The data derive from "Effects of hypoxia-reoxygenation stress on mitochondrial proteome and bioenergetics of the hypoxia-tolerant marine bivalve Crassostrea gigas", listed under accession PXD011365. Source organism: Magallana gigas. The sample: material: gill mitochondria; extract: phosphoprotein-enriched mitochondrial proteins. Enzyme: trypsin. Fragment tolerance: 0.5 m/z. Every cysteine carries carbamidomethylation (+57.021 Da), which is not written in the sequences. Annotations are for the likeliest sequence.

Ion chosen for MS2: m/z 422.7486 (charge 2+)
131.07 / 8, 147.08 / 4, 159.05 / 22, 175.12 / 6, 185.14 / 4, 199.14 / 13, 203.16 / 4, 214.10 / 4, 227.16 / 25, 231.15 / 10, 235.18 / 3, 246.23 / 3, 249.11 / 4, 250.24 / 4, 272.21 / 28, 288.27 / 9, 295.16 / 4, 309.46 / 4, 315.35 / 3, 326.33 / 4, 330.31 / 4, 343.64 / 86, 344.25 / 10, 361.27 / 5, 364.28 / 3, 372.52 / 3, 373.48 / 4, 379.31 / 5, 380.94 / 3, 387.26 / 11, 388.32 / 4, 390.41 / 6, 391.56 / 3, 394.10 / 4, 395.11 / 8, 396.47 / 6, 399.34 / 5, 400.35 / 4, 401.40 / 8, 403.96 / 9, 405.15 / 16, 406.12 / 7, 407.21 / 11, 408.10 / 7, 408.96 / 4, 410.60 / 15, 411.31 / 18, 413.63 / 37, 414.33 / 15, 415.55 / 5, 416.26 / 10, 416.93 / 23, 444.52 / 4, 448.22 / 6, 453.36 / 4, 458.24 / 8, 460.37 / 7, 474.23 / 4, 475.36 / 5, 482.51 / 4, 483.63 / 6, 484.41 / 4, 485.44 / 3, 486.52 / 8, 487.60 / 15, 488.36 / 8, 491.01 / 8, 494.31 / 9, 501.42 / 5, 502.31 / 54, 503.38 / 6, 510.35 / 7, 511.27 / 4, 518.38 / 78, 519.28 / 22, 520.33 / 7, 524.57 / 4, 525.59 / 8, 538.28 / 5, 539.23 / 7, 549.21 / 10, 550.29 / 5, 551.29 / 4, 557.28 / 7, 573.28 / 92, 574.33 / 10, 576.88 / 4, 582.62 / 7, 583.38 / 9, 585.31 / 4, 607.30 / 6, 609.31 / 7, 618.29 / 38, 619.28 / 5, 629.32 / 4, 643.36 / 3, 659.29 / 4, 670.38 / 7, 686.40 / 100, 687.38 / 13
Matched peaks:
131.07	a2
159.05	b2
175.12	y1
272.21	b3
288.27	y2
343.64	y6 2+
387.26	y3
413.63	precursor-H2O 2+
458.24	b5
502.31	y4
503.38	y4 isotope
539.23	b6-H2O
557.28	b6
573.28	y5
574.33	y5 isotope
670.38	b7
686.40	y6
687.38	y6 isotope
Sequence: SALADVIR (confidence 0.99)
Formula: C36H65N11O12
Calculated mass: 843.4814 Da
Precursor mass error: +1.5 ppm
Share of listed intensity explained: 43%
Bond coverage: 6 of 7
From protein: Echinoderm microtubule-associated protein-like 1 (A0A8W8I1P3)
Organism: Magallana gigas
Measured neutral mass: 843.483 Da
Residues the ladder does not order: S1-A2